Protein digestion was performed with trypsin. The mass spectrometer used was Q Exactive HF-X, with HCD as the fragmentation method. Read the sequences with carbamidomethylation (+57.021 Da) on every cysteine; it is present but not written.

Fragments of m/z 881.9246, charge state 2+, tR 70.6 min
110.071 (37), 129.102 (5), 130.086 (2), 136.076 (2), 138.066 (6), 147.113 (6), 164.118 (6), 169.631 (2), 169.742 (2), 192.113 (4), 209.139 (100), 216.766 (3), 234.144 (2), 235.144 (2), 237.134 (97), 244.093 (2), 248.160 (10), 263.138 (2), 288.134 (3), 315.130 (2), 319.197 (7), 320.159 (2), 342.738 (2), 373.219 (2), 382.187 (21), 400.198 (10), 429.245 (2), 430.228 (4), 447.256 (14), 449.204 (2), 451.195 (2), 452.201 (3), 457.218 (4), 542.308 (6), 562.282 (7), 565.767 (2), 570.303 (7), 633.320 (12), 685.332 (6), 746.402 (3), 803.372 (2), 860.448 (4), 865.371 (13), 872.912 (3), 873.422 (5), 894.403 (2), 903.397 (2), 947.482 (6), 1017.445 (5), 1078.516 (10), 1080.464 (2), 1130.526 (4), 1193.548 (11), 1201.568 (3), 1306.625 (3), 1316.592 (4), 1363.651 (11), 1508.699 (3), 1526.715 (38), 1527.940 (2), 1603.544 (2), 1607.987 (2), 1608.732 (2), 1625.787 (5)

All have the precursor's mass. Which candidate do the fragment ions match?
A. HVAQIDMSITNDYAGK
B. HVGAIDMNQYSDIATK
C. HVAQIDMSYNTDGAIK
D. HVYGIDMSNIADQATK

D; HVYGIDMSNIADQATK.

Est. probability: 0.99
Peak identities: [(110.071, "immonium H"), (129.102, "y(1)-H2O"), (130.086, "y(1)-NH3"), (136.076, "immonium Y"), (147.113, "y(1)"), (209.139, "a(2)"), (235.144, "int(VY-CO)"), (237.134, "b(2)"), (244.093, "int(DQ)"), (248.160, "y(2)"), (263.138, "int(VY)"), (315.130, "int(ADQ)"), (319.197, "y(3)"), (320.159, "int(VYG)"), (382.187, "b(3)-H2O"), (400.198, "b(3)"), (429.245, "y(4)-H2O"), (430.228, "y(4)-NH3"), (447.256, "y(4)"), (449.204, "int(YGID)"), (452.201, "b(8)²⁺"), (457.218, "b(4)"), (542.308, "a(5)"), (562.282, "y(5)"), (565.767, "b(10)²⁺"), (570.303, "b(5)"), (633.320, "y(6)"), (685.332, "b(6)"), (746.402, "y(7)"), (860.448, "y(8)"), (872.912, "prec-H2O²⁺"), (903.397, "b(8)"), (947.482, "y(9)"), (1017.445, "b(9)"), (1078.516, "y(10)"), (1130.526, "b(10)"), (1193.548, "y(11)"), (1201.568, "b(11)"), (1306.625, "y(12)"), (1316.592, "b(12)"), (1363.651, "y(13)"), (1508.699, "y(14)-H2O"), (1526.715, "y(14)"), (1625.787, "y(15)")]